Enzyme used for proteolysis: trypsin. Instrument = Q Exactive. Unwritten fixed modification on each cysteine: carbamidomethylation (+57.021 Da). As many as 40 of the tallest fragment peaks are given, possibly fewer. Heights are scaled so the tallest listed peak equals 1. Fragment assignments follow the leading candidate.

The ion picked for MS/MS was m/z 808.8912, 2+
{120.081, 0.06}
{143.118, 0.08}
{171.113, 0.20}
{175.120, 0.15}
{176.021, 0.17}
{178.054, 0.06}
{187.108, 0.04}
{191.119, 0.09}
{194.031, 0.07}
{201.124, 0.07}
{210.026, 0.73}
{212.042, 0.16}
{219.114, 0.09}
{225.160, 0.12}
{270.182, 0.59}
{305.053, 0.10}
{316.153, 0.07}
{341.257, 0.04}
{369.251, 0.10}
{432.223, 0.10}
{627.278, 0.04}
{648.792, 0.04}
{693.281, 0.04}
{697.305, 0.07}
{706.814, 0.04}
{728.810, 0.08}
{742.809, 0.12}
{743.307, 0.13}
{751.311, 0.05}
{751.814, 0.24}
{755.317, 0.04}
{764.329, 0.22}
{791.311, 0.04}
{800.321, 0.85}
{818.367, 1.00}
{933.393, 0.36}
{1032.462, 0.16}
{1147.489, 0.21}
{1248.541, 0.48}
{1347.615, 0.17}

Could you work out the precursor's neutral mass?
1615.768 Da, the result of (m/z minus 1.00728) times 2.

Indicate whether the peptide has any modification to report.
None.

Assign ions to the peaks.
mz,ion
175.120,y1
432.223,y4
818.367,y8
933.393,y9
1032.462,y10
1147.489,y11
1248.541,y12
1347.615,y13
171.113,b2
270.182,b3
369.251,b4
143.118,a2
341.257,a4
201.124,int. VT
316.153,int. VTD

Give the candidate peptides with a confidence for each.
GLVVTDVDPSSDAADR (almost certain, 99%)